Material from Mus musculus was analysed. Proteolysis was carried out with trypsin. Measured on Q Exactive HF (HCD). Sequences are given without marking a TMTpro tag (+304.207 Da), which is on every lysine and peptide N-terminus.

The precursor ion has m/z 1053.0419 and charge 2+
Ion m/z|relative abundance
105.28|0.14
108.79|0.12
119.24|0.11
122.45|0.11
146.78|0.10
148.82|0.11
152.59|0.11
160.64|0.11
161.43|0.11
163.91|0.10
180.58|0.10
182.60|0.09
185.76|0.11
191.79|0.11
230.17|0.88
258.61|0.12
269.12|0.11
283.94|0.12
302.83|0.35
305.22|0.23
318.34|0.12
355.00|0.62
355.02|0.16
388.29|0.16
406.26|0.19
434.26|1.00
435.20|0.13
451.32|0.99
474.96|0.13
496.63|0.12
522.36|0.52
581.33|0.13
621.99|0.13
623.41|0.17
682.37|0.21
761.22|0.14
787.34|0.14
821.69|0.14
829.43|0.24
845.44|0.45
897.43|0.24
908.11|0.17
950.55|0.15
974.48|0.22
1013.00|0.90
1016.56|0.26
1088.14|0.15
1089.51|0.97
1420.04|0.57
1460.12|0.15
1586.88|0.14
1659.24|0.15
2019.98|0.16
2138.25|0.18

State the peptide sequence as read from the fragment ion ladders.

The precursor ion at m/z 1053.0419 carries charge 2+, so its neutral mass is 2104.069 Da.

With water plus a proton (19.018) as the starting point, the y ladder from the C-terminus reads:
y1 451.32: +432.30 = K(+304.21)
y2 522.36: +71.04 = A
y3 623.41: +101.05 = T
y? 1016.56: +393.15 = residues not identified by this step
Step from the final y ion to the whole peptide (MH+): 1088.52 = residues not identified by this step

For the b series, read from the N-terminus and start from a proton (1.007):
b1 434.26: +433.25 = E with the terminal +304.21
b2 581.33: +147.07 = F
b3 682.37: +101.04 = T
b4 845.44: +163.07 = Y
b5 974.48: +129.04 = E
b6 1089.51: +115.03 = D

So far the sequence reads EFTYED[gap 393.15]TAK, with masses in place of the unread parts.

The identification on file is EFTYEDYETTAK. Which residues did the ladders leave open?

The gap of 393.15 is YET, calculated 393.154.
The whole peptide comes to 2104.050 Da, against 2104.069 measured.

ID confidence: confident
Identified fragments: 305.22 [whole tag] | 406.26 [a1+] | 434.26 [b1+] | 451.32 [y1+] | 522.36 [y2+] | 581.33 [b2+] | 623.41 [y3+] | 682.37 [b3+] | 845.44 [b4+] | 974.48 [b5+] | 1016.56 [y6+] | 1089.51 [b6+]